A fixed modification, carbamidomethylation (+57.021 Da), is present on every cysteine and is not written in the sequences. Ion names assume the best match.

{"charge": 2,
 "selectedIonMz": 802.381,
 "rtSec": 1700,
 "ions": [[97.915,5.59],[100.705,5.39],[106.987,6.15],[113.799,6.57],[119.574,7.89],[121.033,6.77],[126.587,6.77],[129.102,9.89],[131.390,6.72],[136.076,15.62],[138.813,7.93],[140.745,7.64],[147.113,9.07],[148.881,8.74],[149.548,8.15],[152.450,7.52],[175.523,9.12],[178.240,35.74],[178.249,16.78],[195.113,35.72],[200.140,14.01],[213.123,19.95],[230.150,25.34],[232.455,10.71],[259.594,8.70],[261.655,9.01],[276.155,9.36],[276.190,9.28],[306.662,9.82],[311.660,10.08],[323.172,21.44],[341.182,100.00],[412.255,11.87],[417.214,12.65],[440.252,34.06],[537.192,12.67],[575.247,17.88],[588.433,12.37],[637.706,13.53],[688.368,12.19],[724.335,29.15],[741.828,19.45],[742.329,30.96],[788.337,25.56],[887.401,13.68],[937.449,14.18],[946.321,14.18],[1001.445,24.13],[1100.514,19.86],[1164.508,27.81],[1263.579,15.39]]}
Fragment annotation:
147.113 y1 +K
788.337 y7
887.401 y8 +V
1001.445 y9 +N
1164.508 y10 +Y
1263.579 y11 +V
213.123 b2 +[Acetyl]-IG
341.182 b3 +Q
440.252 b4 +V
129.102 y1-H2O
230.150 y2-CH4SO
724.335 y7-CH4SO
937.449 y9-CH4SO
1100.514 y10-CH4SO
195.113 b2-H2O
323.172 b3-H2O
412.255 a4
136.076 Imm-Y
Peptide candidates:
  [Acetyl]-IGQVYNVGGHNEM[Oxidation]K: high
Cleavages seen: 7 of 13; Stretches of unproven order: I1-G2, G8-M13

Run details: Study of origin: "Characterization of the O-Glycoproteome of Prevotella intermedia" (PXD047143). Origin (species): Prevotella intermedia ATCC 25611 = DSM 20706. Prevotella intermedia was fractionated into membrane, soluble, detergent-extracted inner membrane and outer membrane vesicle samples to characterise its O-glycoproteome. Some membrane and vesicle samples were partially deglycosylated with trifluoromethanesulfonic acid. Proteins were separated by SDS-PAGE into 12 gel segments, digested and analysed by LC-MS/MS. Sample conditions: strain: ATCC 25611. Proteins were proteolysed with trypsin. Peptides were fragmented with HCD and the spectra were recorded on Orbitrap Fusion Lumos.